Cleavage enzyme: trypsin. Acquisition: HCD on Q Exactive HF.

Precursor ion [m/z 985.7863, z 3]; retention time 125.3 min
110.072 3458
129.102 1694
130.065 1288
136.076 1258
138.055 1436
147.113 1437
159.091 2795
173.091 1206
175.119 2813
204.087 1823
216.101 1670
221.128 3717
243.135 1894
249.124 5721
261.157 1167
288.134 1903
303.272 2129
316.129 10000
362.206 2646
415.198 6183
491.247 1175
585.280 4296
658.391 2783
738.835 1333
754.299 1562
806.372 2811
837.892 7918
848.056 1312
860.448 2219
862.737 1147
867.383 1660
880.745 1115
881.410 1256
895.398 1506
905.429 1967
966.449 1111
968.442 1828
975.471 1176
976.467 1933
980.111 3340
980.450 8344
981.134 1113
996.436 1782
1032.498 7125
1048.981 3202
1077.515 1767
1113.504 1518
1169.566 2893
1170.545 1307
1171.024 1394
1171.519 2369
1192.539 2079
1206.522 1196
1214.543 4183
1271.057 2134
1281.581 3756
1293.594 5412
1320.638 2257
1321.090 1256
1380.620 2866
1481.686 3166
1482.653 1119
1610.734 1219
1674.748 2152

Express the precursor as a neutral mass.
Mass (neutral) 2954.337 Da, computed as (m/z − 1.00728) × 3.

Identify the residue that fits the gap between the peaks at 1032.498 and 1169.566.
The residue matching the gap of 137.068 is histidine (H), residue mass 137.059.

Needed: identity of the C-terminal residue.
Residue: arginine (R).

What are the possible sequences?
WEVISDEHGIDPTGSYHGDSDLQLER
ID confidence: 99%

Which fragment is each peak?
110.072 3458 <imm H>
129.102 1694 <unknown>
130.065 1288 <unknown>
136.076 1258 <imm Y>
138.055 1436 <unknown>
147.113 1437 <unknown>
159.091 2795 <imm W>
173.091 1206 <unknown>
175.119 2813 <y1>
204.087 1823 <unknown>
216.101 1670 <unknown>
221.128 3717 <unknown>
243.135 1894 <int(LE)>
249.124 5721 <unknown>
261.157 1167 <unknown>
288.134 1903 <a2>
303.272 2129 <unknown>
316.129 10000 <b2>
362.206 2646 <unknown>
415.198 6183 <b3>
491.247 1175 <unknown>
585.280 4296 <y10++>
658.391 2783 <y5>
738.835 1333 <y13++>
754.299 1562 <unknown>
806.372 2811 <unknown>
837.892 7918 <y15++>
848.056 1312 <unknown>
860.448 2219 <y7>
862.737 1147 <unknown>
867.383 1660 <unknown>
880.745 1115 <y24+++>
881.410 1256 <unknown>
895.398 1506 <y16++>
905.429 1967 <unknown>
966.449 1111 <unknown>
968.442 1828 <a8>
975.471 1176 <y8>
976.467 1933 <unknown>
980.111 3340 <precursor-NH3+++>
980.450 8344 <y18++>
981.134 1113 <unknown>
996.436 1782 <b8>
1032.498 7125 <y9>
1048.981 3202 <y19++>
1077.515 1767 <unknown>
1113.504 1518 <y20++>
1169.566 2893 <y10>
1170.545 1307 <unknown>
1171.024 1394 <y21++>
1171.519 2369 <y21++ iso1>
1192.539 2079 <unknown>
1206.522 1196 <unknown>
1214.543 4183 <y22++>
1271.057 2134 <y23++>
1281.581 3756 <b11>
1293.594 5412 <unknown>
1320.638 2257 <y24++>
1321.090 1256 <unknown>
1380.620 2866 <unknown>
1481.686 3166 <unknown>
1482.653 1119 <unknown>
1610.734 1219 <unknown>
1674.748 2152 <y15>